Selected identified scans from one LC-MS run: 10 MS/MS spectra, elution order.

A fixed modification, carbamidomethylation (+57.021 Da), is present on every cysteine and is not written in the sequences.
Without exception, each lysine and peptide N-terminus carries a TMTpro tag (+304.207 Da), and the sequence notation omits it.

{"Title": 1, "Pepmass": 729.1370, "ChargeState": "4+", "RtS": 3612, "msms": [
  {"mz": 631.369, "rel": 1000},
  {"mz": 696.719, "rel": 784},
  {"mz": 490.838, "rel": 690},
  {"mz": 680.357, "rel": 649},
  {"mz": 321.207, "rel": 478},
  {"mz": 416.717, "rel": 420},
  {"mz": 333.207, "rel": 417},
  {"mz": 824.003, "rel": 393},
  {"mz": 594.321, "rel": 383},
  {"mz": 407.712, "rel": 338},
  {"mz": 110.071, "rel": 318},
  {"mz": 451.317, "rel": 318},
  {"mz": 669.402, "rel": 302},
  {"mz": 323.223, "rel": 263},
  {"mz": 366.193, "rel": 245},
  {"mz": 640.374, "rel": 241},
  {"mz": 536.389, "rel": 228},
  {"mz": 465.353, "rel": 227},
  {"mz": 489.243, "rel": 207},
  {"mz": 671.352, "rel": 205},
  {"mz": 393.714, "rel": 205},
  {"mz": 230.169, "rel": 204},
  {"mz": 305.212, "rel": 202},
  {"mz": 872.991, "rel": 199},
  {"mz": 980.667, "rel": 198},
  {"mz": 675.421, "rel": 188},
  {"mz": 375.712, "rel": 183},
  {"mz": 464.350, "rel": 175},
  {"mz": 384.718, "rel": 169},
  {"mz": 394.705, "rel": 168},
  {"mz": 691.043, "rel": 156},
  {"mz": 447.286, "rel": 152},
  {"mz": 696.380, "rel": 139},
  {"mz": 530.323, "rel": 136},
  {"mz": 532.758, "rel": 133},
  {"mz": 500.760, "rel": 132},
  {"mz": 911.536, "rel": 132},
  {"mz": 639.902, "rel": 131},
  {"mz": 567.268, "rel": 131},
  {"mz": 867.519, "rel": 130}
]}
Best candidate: AAM[Oxidation]HTYSSPTVATQS[Phospho]PKK
Conf.: probable
Alternative assignments: AAM[Oxidation]HTYSSPTVAT[Phospho]QSPKK - outside chance
Same sequence; the site is what is uncertain.
Mods: oxidation on M3 and phosphorylation on S15; Intensity explained: 42%; Backbone bonds with an ion: 7 of 17; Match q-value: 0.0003
Peak identities for the leading candidate: 110.071 (immonium H) | 305.212 (whole tag) | 366.193 (b4²⁺) | 407.712 (b5-H2O²⁺) | 416.717 (b5²⁺) | 447.286 (b2) | 451.317 (y1) | 489.243 (b6-H2O²⁺) | 490.838 (y3²⁺) | 530.323 (b3-CH4SO) | 532.758 (b7-H2O²⁺) | 594.321 (b3) | 639.902 (y6-H3PO4²⁺) | 675.421 (y7-H3PO4²⁺) | 824.003 (y10-H3PO4²⁺) | 867.519 (y11-H3PO4²⁺) | 872.991 (y10²⁺) | 980.667 (y3)

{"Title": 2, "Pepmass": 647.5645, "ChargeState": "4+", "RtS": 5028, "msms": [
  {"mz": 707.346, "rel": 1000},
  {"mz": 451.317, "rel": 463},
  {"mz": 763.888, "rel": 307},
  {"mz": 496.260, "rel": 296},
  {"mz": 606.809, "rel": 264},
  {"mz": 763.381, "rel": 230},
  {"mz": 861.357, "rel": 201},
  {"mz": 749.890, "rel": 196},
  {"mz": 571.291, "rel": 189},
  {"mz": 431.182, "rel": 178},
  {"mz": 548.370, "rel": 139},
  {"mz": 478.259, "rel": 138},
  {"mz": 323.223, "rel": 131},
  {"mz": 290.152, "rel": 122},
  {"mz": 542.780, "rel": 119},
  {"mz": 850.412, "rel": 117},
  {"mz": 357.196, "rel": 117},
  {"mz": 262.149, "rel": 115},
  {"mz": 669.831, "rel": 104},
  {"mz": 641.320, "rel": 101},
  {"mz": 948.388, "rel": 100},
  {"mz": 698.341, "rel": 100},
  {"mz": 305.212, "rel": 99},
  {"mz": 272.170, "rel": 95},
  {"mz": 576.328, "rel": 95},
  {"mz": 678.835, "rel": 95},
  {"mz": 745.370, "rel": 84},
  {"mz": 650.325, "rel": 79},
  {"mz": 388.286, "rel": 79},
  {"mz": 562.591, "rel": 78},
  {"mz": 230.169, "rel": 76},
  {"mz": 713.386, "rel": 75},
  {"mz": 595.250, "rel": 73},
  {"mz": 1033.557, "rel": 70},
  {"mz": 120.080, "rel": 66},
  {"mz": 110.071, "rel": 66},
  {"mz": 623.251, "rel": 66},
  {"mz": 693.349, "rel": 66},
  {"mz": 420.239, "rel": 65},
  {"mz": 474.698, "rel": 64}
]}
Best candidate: DVGHLEEGASGGLLSPST[Phospho]PHSR
Conf.: probable
Mods: phosphorylation on T18; Intensity explained: 72%; Backbone bonds with an ion: 15 of 21
Peak identities: 110.071 (immonium H) | 262.149 (y2) | 290.152 (y5-H3PO4²⁺) | 305.212 (whole tag) | 357.196 (b4²⁺) | 420.239 (b1) | 431.182 (y7²⁺) | 474.698 (y8²⁺) | 478.259 (b6²⁺) | 496.260 (y4) | 542.780 (b7²⁺) | 571.291 (b8²⁺) | 576.328 (b3) | 606.809 (b9²⁺) | 641.320 (b10-H2O²⁺) | 650.325 (b10²⁺) | 669.831 (b11-H2O²⁺) | 678.835 (b11²⁺) | 698.341 (b12-H2O²⁺) | 707.346 (b12²⁺) | 713.386 (b4) | 763.381 (y7-H3PO4) | 763.888 (b13²⁺) | 850.412 (y8-H3PO4) | 861.357 (y7) | 948.388 (y8)

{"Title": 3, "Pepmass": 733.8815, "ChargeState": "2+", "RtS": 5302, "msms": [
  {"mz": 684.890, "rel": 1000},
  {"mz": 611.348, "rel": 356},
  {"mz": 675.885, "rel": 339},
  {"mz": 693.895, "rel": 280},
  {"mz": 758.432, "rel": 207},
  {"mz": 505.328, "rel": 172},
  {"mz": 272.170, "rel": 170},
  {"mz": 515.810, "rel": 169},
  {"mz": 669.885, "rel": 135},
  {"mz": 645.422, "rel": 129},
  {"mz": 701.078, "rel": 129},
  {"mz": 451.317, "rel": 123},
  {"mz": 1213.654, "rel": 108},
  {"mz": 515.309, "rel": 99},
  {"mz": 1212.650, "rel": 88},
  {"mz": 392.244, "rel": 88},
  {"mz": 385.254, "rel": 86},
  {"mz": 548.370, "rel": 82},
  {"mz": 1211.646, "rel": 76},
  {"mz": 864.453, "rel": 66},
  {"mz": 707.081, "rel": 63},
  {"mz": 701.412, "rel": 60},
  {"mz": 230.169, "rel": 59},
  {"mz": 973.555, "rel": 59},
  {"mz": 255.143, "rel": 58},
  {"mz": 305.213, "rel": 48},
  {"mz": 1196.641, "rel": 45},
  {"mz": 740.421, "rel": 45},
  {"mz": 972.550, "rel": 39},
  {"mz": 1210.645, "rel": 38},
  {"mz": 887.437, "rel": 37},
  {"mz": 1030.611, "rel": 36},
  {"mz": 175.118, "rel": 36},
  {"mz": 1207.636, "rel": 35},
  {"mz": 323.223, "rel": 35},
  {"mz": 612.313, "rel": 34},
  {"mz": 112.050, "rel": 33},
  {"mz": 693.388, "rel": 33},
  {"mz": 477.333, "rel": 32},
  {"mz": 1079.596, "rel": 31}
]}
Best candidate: SLPSS[Phospho]PELPR
Conf.: probable
Alternative assignments: SLPS[Phospho]SPELPR - outside chance
Same sequence; the site is what is uncertain.
Mods: phosphorylation on S5; Intensity explained: 49%; Backbone bonds with an ion: 6 of 9
Peak identities for the leading candidate: 175.118 (y1) | 255.143 (y2-NH3) | 272.170 (y2) | 305.213 (whole tag) | 385.254 (y3) | 392.244 (b1) | 477.333 (a2) | 505.328 (b2) | 611.348 (y5) | 684.890 (prec-H3PO4²⁺) | 758.432 (b5-H3PO4) | 864.453 (y8-H3PO4)

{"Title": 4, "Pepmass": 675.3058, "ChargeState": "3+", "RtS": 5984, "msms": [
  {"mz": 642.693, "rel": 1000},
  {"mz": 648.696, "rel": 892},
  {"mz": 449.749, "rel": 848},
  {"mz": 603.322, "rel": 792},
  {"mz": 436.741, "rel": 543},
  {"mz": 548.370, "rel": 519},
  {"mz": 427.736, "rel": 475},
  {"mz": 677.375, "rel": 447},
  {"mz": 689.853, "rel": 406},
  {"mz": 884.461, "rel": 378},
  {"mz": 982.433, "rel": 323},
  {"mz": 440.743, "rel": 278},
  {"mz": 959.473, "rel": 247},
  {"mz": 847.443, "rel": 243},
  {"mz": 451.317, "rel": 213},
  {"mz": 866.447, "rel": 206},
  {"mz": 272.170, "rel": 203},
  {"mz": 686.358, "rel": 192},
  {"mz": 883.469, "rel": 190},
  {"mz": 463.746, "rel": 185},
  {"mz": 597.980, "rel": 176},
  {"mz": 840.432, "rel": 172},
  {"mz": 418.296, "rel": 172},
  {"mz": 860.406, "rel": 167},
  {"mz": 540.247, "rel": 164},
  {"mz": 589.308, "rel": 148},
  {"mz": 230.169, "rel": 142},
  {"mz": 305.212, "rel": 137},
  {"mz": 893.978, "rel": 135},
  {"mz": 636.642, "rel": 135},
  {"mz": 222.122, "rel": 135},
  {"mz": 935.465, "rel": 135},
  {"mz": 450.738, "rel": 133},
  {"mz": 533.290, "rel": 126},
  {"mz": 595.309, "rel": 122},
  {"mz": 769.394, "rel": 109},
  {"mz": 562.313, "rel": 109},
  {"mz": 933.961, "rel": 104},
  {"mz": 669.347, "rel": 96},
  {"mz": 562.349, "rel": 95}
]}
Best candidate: LSGDTS[Phospho]PPTT[Phospho]PSFPR
Conf.: probable
Alternative assignments: LSGDT[Phospho]SPPTT[Phospho]PSFPR - outside chance
Same sequence; the site is what is uncertain.
Mods: phosphorylation on S6 and phosphorylation on T10; Intensity explained: 28%; Backbone bonds with an ion: 7 of 14
Peak identities for the leading candidate: 272.170 (y2) | 305.212 (whole tag) | 418.296 (b1) | 540.247 (y9²⁺) | 562.349 (b3) | 603.322 (y5) | 677.375 (b4) | 686.358 (y6-H3PO4) | 847.443 (b6-H3PO4) | 884.461 (y8-H3PO4) | 982.433 (y8)

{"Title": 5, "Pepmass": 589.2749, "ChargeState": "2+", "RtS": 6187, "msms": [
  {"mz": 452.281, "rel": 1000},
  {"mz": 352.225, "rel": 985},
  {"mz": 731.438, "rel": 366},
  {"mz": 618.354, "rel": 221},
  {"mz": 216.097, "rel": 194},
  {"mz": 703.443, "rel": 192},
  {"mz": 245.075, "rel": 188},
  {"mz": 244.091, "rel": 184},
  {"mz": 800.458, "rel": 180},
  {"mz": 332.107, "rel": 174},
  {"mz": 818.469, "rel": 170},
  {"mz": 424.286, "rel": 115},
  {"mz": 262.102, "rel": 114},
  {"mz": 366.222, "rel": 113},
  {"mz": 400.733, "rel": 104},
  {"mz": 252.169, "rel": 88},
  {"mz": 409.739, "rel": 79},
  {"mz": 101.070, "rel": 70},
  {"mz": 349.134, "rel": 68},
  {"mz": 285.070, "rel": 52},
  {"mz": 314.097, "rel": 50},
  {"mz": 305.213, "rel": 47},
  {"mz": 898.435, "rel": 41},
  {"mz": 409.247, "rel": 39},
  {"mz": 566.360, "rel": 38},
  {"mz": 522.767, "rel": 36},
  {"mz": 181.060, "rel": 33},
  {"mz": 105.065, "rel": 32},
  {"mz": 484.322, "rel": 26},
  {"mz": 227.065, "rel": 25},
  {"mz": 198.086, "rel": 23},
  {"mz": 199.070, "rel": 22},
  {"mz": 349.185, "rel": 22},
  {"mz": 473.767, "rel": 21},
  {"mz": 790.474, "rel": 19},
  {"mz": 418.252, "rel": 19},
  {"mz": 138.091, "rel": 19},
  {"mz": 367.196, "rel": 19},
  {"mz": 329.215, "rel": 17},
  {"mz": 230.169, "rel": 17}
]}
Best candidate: FPS[Phospho]ISQD
Conf.: probable
Alternative assignments: FPS[Phospho]LSQD - outside chance
These differ only by I and L, which have the same mass.
Mods: phosphorylation on S3; Intensity explained: 57%; Backbone bonds with an ion: 3 of 6; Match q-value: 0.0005
Peak identities for the leading candidate: 101.070 (immonium Q) | 198.086 (internal SQ-H2O) | 216.097 (internal SQ) | 244.091 (y2-H2O) | 245.075 (y2-NH3) | 262.102 (y2) | 305.213 (whole tag) | 332.107 (y3-NH3) | 349.134 (y3) | 424.286 (a1) | 452.281 (b1) | 618.354 (b3-H3PO4) | 731.438 (b4-H3PO4) | 818.469 (b5-H3PO4) | 898.435 (b5-H2O)

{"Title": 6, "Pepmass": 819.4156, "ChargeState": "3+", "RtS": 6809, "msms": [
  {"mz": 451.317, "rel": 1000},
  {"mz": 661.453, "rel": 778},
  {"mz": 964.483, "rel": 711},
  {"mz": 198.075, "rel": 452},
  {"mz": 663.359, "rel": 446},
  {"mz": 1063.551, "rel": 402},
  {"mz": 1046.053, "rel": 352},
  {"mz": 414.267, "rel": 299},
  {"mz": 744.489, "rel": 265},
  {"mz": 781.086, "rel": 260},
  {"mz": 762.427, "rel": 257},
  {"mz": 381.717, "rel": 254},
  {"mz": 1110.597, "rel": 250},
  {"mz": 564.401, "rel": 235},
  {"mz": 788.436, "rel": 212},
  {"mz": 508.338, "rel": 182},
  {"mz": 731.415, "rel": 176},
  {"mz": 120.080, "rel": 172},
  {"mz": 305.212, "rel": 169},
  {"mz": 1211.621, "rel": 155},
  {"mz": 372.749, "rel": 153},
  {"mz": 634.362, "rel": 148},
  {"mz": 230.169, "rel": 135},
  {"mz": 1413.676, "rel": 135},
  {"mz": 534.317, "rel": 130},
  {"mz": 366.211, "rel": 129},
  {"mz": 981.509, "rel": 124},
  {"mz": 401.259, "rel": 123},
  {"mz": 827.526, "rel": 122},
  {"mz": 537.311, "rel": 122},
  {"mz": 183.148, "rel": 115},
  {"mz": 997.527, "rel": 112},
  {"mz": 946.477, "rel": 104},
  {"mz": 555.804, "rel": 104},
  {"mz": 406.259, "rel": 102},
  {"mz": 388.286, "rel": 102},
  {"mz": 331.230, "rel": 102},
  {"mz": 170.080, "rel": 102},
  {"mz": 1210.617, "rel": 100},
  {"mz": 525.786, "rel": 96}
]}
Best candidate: TQEVSDVFSDTTT[Phospho]PIK
Conf.: probable
Mods: phosphorylation on T13; Intensity explained: 55%; Backbone bonds with an ion: 10 of 15; Peptide ends: one end was not made by the enzyme
Peak identities: 120.080 (immonium F) | 305.212 (whole tag) | 331.230 (y3²⁺) | 372.749 (y4-H3PO4²⁺) | 406.259 (b1) | 451.317 (y1) | 534.317 (b2) | 564.401 (y2) | 661.453 (y3) | 663.359 (b3) | 744.489 (y4-H3PO4) | 762.427 (b4) | 946.477 (b6-H2O) | 964.483 (b6) | 1063.551 (b7) | 1210.617 (b8)

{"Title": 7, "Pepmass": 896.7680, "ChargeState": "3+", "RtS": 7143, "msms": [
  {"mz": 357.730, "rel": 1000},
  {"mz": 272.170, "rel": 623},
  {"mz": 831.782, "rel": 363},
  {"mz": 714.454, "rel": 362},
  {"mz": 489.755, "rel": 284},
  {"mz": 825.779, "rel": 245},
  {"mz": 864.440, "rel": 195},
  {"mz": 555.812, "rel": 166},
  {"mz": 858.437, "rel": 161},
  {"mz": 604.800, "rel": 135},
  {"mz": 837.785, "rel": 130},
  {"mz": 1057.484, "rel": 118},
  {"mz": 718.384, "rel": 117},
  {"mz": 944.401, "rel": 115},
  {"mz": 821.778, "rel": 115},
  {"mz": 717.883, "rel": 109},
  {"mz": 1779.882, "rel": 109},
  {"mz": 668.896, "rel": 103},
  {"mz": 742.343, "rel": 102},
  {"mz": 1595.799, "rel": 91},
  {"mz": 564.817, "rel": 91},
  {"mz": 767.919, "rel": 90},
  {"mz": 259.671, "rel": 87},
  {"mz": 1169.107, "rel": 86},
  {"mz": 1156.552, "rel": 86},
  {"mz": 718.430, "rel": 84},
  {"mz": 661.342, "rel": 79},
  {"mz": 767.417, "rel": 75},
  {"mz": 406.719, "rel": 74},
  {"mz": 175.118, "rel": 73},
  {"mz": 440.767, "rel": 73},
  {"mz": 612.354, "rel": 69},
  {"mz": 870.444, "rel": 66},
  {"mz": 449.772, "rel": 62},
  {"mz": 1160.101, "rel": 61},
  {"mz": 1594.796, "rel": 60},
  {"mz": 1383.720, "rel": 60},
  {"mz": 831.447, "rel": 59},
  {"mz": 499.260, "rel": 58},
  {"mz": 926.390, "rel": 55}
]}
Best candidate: GRLT[Phospho]PSPDIIVLSDNEASS[Phospho]PR
Conf.: probable
Alternative assignments: GRLT[Phospho]PSPDIIVLSDNEAS[Phospho]SPR - outside chance
Same sequence; the site is what is uncertain.
Mods: phosphorylation on T4 and phosphorylation on S19; Intensity explained: 69%; Backbone bonds with an ion: 8 of 20
Peak identities for the leading candidate: 175.118 (y1) | 259.671 (b2²⁺) | 272.170 (y2) | 357.730 (b4-H3PO4²⁺) | 406.719 (b4²⁺) | 449.772 (b6-H3PO4²⁺) | 489.755 (b6-H2O²⁺) | 499.260 (y5-H3PO4) | 555.812 (b8-H3PO4²⁺) | 604.800 (b8²⁺) | 612.354 (b9-H3PO4²⁺) | 661.342 (b9²⁺) | 668.896 (b10-H3PO4²⁺) | 714.454 (b4-H3PO4) | 717.883 (b10²⁺) | 718.384 (b10²⁺ M+1) | 718.430 (b11-H3PO4²⁺) | 742.343 (y7-H3PO4) | 767.417 (b11²⁺) | 767.919 (b11²⁺ M+1) | 944.401 (y9-H3PO4) | 1057.484 (y10-H3PO4) | 1156.552 (y11-H3PO4) | 1594.796 (y15-H3PO4) | 1595.799 (y15-H3PO4 M+1)

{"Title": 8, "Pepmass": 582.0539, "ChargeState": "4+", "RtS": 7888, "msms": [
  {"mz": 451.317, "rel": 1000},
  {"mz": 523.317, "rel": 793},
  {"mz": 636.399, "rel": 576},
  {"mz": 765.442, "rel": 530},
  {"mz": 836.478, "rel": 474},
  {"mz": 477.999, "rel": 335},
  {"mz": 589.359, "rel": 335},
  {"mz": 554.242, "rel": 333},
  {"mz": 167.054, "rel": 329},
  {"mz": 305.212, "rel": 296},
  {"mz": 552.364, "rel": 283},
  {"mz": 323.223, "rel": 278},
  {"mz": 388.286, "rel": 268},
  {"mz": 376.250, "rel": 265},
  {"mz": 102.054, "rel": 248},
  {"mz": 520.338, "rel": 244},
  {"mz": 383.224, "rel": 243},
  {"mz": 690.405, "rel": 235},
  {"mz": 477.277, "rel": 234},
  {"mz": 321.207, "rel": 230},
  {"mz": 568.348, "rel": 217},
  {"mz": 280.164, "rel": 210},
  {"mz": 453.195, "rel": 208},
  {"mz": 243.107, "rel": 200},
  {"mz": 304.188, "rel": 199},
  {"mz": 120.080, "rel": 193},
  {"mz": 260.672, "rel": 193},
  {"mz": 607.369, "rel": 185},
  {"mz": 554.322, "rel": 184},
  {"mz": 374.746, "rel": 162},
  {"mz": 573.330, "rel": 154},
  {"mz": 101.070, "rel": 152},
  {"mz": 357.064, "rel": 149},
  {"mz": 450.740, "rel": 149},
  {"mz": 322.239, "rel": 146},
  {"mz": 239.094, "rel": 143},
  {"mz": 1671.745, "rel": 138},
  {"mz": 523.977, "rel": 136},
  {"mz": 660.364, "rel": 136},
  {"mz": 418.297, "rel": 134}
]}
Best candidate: AFLEALQNQAETSS[Phospho]K
Conf.: secure
Mods: phosphorylation on S14; Intensity explained: 51%; Backbone bonds with an ion: 6 of 14; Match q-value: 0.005
Peak identities: 101.070 (immonium Q) | 102.054 (immonium E) | 120.080 (immonium F) | 243.107 (internal QN) | 260.672 (y2-H3PO4²⁺) | 304.188 (y3-H3PO4²⁺) | 305.212 (whole tag) | 376.250 (b1) | 451.317 (y1) | 520.338 (y2-H3PO4) | 523.317 (b2) | 607.369 (y3-H3PO4) | 636.399 (b3) | 765.442 (b4) | 836.478 (b5)

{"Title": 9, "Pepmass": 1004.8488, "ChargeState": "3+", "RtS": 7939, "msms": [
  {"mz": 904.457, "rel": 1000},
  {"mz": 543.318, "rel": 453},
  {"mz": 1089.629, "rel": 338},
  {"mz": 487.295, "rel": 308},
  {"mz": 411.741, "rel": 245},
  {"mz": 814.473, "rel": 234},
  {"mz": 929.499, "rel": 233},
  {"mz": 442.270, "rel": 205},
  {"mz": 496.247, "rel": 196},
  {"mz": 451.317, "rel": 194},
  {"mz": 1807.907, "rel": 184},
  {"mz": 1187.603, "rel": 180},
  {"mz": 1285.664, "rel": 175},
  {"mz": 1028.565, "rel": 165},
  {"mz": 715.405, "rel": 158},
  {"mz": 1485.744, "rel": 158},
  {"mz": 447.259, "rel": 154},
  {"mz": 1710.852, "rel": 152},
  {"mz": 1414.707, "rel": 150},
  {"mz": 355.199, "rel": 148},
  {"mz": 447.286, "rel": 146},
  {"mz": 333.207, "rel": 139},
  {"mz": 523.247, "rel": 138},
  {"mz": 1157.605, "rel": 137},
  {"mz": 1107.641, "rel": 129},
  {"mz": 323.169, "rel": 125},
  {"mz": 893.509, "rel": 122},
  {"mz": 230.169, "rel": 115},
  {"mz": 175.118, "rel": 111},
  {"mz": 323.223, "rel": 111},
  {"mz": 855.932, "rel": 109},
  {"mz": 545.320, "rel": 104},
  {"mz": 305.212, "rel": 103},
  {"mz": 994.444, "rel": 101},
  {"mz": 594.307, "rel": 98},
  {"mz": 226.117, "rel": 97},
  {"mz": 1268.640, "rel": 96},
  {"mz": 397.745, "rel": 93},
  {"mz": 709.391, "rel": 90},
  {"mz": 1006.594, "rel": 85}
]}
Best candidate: HTPS[Phospho]LALTPPQAEQEVDVLDVNVR
Conf.: probable
Mods: phosphorylation on S4; Intensity explained: 82%; Backbone bonds with an ion: 15 of 23; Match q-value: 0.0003
Peak identities: 175.118 (y1) | 226.117 (internal PQ) | 305.212 (whole tag) | 323.169 (internal PPQ) | 355.199 (b4-H3PO4²⁺) | 411.741 (b5-H3PO4²⁺) | 442.270 (b1) | 447.259 (b6-H3PO4²⁺) | 487.295 (y4) | 496.247 (b6²⁺) | 523.247 (internal PPQAE) | 543.318 (b2) | 594.307 (b8-H2O²⁺) | 709.391 (b4-H3PO4) | 715.405 (y6) | 814.473 (y7) | 855.932 (y15²⁺) | 893.509 (b6-H3PO4) | 904.457 (y16²⁺) | 929.499 (y8) | 1006.594 (b7-H3PO4) | 1028.565 (y9) | 1107.641 (b8-H3PO4) | 1157.605 (y10) | 1187.603 (b8-H2O) | 1268.640 (y11-NH3) | 1285.664 (y11) | 1414.707 (y12) | 1485.744 (y13) | 1710.852 (y15) | 1807.907 (y16)

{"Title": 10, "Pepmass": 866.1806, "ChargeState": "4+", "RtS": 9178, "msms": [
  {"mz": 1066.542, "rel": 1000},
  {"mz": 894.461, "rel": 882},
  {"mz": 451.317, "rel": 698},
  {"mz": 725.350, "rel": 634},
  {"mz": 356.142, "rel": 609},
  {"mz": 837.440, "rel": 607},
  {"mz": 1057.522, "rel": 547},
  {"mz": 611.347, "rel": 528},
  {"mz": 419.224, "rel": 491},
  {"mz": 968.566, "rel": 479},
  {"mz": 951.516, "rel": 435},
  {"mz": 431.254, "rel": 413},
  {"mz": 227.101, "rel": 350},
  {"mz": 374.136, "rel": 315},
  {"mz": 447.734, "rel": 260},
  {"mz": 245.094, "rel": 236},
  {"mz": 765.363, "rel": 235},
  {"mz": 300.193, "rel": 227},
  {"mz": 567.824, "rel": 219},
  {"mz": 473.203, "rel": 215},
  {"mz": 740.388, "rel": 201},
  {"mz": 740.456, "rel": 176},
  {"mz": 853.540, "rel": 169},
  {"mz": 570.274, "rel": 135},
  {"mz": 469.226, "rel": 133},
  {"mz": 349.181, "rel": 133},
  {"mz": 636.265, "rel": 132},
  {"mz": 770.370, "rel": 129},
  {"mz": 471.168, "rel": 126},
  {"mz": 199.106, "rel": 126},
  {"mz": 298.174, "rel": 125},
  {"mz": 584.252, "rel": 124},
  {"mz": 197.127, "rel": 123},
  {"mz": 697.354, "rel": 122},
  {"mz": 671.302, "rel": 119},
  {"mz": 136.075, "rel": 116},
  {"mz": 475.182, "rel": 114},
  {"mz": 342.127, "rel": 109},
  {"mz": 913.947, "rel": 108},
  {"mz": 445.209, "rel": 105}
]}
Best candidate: GS[Phospho]PVLLDPEELTPVTPM[Oxidation]EVYGPECK
Conf.: secure
Mods: phosphorylation on S2 and oxidation on M17; Intensity explained: 93%; Backbone bonds with an ion: 11 of 24; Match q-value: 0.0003
Peak identities: 136.075 (immonium Y) | 197.127 (internal PV) | 199.106 (internal TP) | 227.101 (internal PE) | 245.094 (internal PM[Oxidation]) | 298.174 (internal TPV) | 342.127 (internal DPE) | 356.142 (internal PEE) | 374.136 (internal PM[Oxidation]E) | 419.224 (y4²⁺) | 431.254 (b2-H3PO4) | 445.209 (internal VTPM[Oxidation]) | 447.734 (y5²⁺) | 451.317 (y1) | 469.226 (internal PEEL) | 471.168 (internal DPEE) | 473.203 (internal PM[Oxidation]EV) | 475.182 (internal TPM[Oxidation]E) | 570.274 (internal PEELT) | 611.347 (y2) | 636.265 (internal PM[Oxidation]EVY) | 671.302 (internal PVTPM[Oxidation]E) | 697.354 (a4) | 725.350 (b4) | 740.388 (y3) | 740.456 (b5-H3PO4) | 765.363 (y10²⁺) | 837.440 (y4) | 853.540 (b6-H3PO4) | 894.461 (y5) | 913.947 (y13²⁺) | 951.516 (b6) | 968.566 (b7-H3PO4) | 1057.522 (y6) | 1066.542 (b7)

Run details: Phosphoproteomics runs (pSer/pThr/pTyr) of TMT-labelled multiplexed samples, acquired in several TMT batches, each fractionated before LC-MS. Experimental condition: fraction: 6. The digest was prepared with trypsin. The experiment used HCD for fragmentation.